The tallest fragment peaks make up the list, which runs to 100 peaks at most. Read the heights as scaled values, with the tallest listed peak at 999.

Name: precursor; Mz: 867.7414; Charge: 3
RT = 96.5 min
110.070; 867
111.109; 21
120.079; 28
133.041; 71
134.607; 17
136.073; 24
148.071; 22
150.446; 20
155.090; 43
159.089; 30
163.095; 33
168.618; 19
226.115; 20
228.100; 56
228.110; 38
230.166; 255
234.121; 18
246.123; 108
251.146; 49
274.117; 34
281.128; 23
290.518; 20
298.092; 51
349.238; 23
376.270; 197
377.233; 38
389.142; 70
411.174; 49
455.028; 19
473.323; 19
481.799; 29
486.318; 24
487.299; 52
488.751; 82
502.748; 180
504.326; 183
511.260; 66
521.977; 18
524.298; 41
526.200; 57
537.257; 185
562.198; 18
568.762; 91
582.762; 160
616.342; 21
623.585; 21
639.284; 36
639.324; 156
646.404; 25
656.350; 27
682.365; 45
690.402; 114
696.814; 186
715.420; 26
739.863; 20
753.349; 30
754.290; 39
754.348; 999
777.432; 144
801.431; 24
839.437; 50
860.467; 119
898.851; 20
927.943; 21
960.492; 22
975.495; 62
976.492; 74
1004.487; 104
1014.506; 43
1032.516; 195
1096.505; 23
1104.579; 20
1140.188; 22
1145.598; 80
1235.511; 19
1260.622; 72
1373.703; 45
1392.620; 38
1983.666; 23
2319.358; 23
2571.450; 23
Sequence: [TMT6plex]-FFDDLHC[Carbamidomethyl]IDIGDM[Oxidation]SWQK[TMT6plex]
Probability: 99%
Not ruled out: -
PTMs: a TMT 6/10/11-plex tag on the N-terminus, carbamidomethylation on C7, oxidation on M13 and a TMT 6/10/11-plex tag on K17
Molecular formula: C111[13C]8H175N25[15N]2O34S2
Monoisotopic mass: 2600.2445 Da
Precursor mass error: -16.2 ppm
Bonds covered: 12 of 16
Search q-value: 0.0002
Protein match: Rab9 effector protein with kelch motifs (Rabepk, Q8VCH5)
Position in protein: 224-240
Protein's organism: Mus musculus
Peaks accounted for: y1 376.270, y2 504.326, y3 690.402, y4 777.432, y7 1096.505, b1 377.233, b2 524.298, b3 639.324, b4 754.348, b6 1004.487, b6(2+) 502.748, b7(2+) 582.762, b9 1392.620, b9(2+) 696.814, b10(2+) 753.349, y2-H2O 486.318, y2-NH3 487.299, y5-CH4SO 860.467, y6-CH4SO 975.495, y7-CH4SO 1032.516, y8-CH4SO 1145.598, y9-CH4SO 1260.622, y10-CH4SO 1373.703, a1 349.238, a6 976.492, internal C[Carbamidomethyl]I-CO 246.123, internal LH 251.146, internal C[Carbamidomethyl]I 274.117, internal HC[Carbamidomethyl] 298.092, internal C[Carbamidomethyl]ID 389.142, internal LHC[Carbamidomethyl] 411.174, internal DLHC[Carbamidomethyl] 526.200, immonium H 110.070, immonium F 120.079, immonium C(cam) 133.041, immonium W 159.089, cleaved tag 230.166

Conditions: Species: Mus musculus. Experimental condition: run type: fraction series; material: striatum; mixed conditions: vehicle + L-dopa and sitagliptin + L-dopa; fraction: fraction 07. The proteins had been digested by trypsin. Mass spectrometer Orbitrap Exploris 240, fragmentation HCD.